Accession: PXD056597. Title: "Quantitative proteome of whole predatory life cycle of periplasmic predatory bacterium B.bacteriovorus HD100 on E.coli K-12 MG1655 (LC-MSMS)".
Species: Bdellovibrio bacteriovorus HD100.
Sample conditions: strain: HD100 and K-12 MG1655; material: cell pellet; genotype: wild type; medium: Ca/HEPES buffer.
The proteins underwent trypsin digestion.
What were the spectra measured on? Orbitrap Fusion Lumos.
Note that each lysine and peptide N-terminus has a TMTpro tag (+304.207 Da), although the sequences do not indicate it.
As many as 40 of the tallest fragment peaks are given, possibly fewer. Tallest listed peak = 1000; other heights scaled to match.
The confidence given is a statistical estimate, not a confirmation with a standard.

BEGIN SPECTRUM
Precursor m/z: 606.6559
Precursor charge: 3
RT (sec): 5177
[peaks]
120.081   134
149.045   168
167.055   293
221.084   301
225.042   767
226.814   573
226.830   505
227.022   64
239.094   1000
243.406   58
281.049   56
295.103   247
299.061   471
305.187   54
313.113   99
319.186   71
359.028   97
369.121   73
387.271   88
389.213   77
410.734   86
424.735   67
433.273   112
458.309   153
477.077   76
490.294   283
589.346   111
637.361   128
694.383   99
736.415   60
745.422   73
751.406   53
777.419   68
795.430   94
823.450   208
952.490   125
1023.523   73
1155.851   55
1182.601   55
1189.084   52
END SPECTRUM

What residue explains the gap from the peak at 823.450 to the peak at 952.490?
The step is 129.040; glutamate (E) has residue mass 129.043 and matches it.

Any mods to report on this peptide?
No, none to report.

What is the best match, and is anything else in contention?
QGFGTAESFMALVR
Chance of being right: 0.99

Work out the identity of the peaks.
120.081: immonium F
387.271: y3
433.273: b1
458.309: y4
490.294: b2
589.346: y5
637.361: b3
694.383: b4
736.415: y6
777.419: b5-H2O
795.430: b5
823.450: y7
952.490: y8
1023.523: y9